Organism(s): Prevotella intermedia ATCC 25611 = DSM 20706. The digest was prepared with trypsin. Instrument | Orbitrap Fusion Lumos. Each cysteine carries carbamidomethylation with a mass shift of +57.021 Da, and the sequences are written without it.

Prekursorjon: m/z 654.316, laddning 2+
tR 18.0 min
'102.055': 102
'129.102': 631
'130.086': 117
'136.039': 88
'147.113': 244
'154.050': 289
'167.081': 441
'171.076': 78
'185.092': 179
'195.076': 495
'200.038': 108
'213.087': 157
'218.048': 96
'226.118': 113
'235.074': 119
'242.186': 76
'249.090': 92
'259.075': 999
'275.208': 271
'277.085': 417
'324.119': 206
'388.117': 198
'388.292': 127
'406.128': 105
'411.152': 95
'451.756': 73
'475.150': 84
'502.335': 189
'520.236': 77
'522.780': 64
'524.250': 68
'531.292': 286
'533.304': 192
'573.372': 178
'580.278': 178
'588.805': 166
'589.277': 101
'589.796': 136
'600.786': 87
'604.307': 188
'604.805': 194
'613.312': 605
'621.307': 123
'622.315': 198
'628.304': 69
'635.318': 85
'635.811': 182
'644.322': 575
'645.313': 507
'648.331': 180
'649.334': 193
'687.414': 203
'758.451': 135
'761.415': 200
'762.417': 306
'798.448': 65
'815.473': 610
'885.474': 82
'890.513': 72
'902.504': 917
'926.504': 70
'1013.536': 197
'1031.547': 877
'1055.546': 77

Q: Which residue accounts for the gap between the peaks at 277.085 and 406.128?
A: Taking the difference yields 129.043, in agreement with glutamate (E), residue mass 129.043.

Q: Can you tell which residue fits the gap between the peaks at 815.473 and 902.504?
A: Gap: 87.031 | Match: serine (S) | Residue mass: 87.032

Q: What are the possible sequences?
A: [Acetyl]-SM[Oxidation]ESGANANLKK, probability 85% or none of these, probability 15%

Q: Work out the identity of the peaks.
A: 147.11 = y1, 275.21 = y2, 388.29 = y3, 502.34 = y4, 573.37 = y5, 687.41 = y6, 758.45 = y7, 815.47 = y8, 902.50 = y9, 451.76 = y9++, 1031.55 = y10, 589.80 = y11++, 277.09 = b2, 406.13 = b3, 129.10 = y1-H2O, 130.09 = y1-NH3, 798.45 = y8-NH3, 885.47 = y9-NH3, 1013.54 = y10-H2O, 213.09 = b2-CH4SO, 259.08 = b2-H2O, 388.12 = b3-H2O, 475.15 = b4-H2O, 102.06 = a1, 249.09 = a2, 622.32 = precursor-CH4SO++, 645.31 = precursor-H2O++, 242.19 = int LK